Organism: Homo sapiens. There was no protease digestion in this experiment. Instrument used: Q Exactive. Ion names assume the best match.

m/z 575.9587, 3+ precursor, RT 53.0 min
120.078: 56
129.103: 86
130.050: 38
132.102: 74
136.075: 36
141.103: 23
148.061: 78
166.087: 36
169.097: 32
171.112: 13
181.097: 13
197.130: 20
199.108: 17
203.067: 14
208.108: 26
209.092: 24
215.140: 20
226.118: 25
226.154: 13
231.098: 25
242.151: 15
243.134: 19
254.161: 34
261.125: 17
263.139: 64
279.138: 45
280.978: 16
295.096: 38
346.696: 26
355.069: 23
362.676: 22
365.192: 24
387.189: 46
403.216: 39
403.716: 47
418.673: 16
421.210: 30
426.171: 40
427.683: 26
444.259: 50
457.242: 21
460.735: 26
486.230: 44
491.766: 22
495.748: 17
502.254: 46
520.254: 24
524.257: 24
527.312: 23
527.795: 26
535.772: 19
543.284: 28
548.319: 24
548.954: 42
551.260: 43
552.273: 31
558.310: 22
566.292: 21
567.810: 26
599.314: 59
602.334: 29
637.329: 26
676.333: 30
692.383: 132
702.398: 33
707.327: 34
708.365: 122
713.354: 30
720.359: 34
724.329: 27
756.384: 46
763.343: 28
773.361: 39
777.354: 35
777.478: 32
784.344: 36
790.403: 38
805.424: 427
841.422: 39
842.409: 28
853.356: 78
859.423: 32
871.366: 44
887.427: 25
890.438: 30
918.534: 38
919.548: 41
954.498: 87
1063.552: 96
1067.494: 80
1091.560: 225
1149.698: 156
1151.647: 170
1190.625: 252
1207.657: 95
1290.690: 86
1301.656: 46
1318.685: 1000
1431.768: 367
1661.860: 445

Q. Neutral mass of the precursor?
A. 1724.854 Da; that is (m/z − 1.00728) times 3.

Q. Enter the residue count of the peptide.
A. Peptide length = 14 residues.

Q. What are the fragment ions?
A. y(1)-H2O at 130.050; y(1) at 148.061; y(2)-CH4SO at 231.098; y(2) at 295.096; HVQ internal at 365.192; b(7)(2+) at 421.210; b(4) at 486.230; b(5) at 599.314; y(6)-CH4SO at 708.365; b(6) at 713.354; b(7) at 841.422; b(8) at 954.498; y(9)-CH4SO at 1063.552; b(9) at 1091.560; b(10) at 1190.625; a(11) at 1290.690; b(11)-NH3 at 1301.656; b(11) at 1318.685; b(12) at 1431.768

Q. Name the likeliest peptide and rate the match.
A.
1. DRDVLNQLHVQLM[+15.9949]E - confident

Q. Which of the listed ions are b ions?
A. b4, b5, b6, b7, b8, b9, b10, b11 and b12.

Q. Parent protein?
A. Extracellular sulfatase Sulf-2 (SULF2, Q8IWU5), residues 799 to 812.